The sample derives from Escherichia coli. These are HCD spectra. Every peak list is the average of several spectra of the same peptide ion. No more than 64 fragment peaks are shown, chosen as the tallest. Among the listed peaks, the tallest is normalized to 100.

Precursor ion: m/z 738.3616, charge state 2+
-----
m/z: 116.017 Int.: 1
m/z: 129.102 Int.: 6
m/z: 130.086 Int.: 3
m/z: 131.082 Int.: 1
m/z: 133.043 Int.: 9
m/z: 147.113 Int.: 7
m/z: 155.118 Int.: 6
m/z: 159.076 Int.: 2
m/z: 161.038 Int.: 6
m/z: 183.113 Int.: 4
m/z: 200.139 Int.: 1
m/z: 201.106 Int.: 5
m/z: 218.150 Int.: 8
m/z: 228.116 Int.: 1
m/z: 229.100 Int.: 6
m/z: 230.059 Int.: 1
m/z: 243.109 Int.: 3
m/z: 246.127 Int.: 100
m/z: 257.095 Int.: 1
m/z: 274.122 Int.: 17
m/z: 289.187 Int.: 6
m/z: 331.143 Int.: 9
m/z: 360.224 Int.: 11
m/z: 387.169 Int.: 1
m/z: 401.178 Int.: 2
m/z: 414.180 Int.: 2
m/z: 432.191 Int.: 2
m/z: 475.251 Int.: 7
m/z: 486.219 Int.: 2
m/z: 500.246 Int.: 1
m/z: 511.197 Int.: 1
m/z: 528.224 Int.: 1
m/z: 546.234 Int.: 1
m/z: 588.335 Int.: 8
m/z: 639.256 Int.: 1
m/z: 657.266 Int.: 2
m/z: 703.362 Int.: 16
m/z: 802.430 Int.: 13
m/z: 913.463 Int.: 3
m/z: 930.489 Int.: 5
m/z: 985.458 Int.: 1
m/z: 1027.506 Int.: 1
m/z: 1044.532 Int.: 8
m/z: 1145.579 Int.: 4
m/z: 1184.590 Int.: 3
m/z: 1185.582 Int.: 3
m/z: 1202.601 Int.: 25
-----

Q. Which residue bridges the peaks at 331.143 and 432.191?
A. Subtraction gives 101.048, which matches the residue mass of threonine (T) (101.048).

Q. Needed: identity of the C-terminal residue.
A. Lysine, written K.

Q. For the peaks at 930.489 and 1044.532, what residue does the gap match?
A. The separation is 114.043, consistent with asparagine (N) at residue mass 114.043.

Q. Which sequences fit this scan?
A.
  C[Carbamidomethyl]IGTNQVDLDAAAK, 99%

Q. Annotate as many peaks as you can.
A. y1 = 147.113 | y2 = 218.150 | y3 = 289.187 | y4 = 360.224 | y5 = 475.251 | y6 = 588.335 | y7 = 703.362 | y8 = 802.430 | y9 = 930.489 | y10 = 1044.532 | y11 = 1145.579 | y12 = 1202.601 | b2 = 274.122 | b3 = 331.143 | b4 = 432.191 | b5 = 546.234 | y1-H2O = 129.102 | y1-NH3 = 130.086 | y2-H2O = 200.139 | y9-NH3 = 913.463 | y10-NH3 = 1027.506 | y12-H2O = 1184.590 | y12-NH3 = 1185.582 | b4-H2O = 414.180 | b5-H2O = 528.224 | b6-NH3 = 657.266 | a1 = 133.043 | a2 = 246.127 | GT-CO internal = 131.082 | GT internal = 159.076 | NQ internal = 243.109 | GTNQ internal = 401.178